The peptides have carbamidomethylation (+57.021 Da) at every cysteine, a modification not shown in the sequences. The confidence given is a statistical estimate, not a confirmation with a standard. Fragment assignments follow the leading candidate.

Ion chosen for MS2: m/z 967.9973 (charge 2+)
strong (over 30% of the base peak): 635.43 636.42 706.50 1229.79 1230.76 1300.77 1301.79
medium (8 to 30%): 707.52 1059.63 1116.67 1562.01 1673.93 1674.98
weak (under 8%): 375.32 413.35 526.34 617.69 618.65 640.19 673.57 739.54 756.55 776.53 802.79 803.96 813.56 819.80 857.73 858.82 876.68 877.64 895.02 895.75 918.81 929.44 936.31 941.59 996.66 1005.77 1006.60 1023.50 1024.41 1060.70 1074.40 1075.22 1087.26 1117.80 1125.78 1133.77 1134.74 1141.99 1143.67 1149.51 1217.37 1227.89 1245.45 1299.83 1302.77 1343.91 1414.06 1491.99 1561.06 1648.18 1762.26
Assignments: 375.32 (y3+) | 413.35 (b4+) | 526.34 (b5+) | 635.43 (y5+) | 636.42 (y5+ isotope) | 673.57 (b6+) | 706.50 (y6+) | 876.68 (y8+) | 918.81 (y16++) | 1005.77 (y9+) | 1059.63 (b9+) | 1060.70 (b9+ isotope) | 1116.67 (b10+) | 1117.80 (b10+ isotope) | 1133.77 (y10+) | 1229.79 (b11+) | 1300.77 (b12+) | 1301.79 (b12+ isotope) | 1673.93 (b15+)
Interpretation: (fo)-AALELFEQEGLAPYLSR (fairly high)
Calculated monoisotopic mass: 1933.9785 Da; Precursor error: +0.8 ppm; Explained intensity: 67%; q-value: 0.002; Measured neutral mass: 1933.980 Da; Order taken from the database: A2-E4, P13-Y14, S16-R17

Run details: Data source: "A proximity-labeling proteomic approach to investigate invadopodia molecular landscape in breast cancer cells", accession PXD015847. Species of origin: Homo sapiens. Sample details: strain: MDA-MB-231; material: cells; extract: avidin pulldown of biotinylated proteins. Digested with trypsin. Instrument for these spectra: LTQ Orbitrap Velos. Fragment masses are of low resolution, good to about 0.5 m/z.